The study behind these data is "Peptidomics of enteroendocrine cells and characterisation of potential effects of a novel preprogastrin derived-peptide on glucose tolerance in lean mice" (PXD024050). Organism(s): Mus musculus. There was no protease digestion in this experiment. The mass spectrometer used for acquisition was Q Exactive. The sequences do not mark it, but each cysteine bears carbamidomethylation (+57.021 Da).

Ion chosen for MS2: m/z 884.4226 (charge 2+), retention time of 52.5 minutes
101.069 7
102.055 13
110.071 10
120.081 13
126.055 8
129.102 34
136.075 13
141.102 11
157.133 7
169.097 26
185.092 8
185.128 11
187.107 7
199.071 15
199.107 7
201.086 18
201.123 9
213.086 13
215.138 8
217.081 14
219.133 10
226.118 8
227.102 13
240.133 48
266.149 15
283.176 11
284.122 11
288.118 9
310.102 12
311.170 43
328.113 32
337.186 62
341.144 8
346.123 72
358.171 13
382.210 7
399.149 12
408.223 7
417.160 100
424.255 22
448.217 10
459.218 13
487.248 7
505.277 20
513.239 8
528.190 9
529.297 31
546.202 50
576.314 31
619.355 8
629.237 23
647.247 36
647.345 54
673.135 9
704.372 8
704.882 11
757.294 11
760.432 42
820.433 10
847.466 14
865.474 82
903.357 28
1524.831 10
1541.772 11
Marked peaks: 417.160 (b4), 865.474 (y10), 346.123 (b3), 337.186 (internal PPAA), 546.202 (b5), 240.133 (internal PAA), 311.170 (internal AAPA), 647.247 (b6), 328.113 (b3-H2O), 529.297 (y6), 903.357 (b8), 169.097 (internal PA), 629.237 (b6-H2O), 424.255 (internal PAAAL), 505.277 (internal PPAAPA), 201.086 (internal EA), 199.071 (b2-H2O), 266.149 (internal PPA), 847.466 (y10-H2O), 217.081 (b2), 358.171 (internal TQQ), 102.055 (a1), 399.149 (b4-H2O), 185.128 (internal AL), 757.294 (b7-H2O), 141.102 (internal PA-CO), 219.133 (y2), 288.118 (internal SEA), 201.123 (y2-H2O), 528.190 (b5-H2O), 226.118 (internal QP), 101.069 (Q immonium), 408.223 (internal PAAPA), 157.133 (internal AL-CO)
Match: (ac)-SSEAETQQPPAAPAAALS
Certainty: strong, 90%
PTMs: acetylation on the N-terminus | Molecular formula: C74H118N20O30 | Precursor mass error: -0.9 ppm | Bond coverage: 8 of 17 | Organism: Mus musculus | Observed mass: 1766.831 Da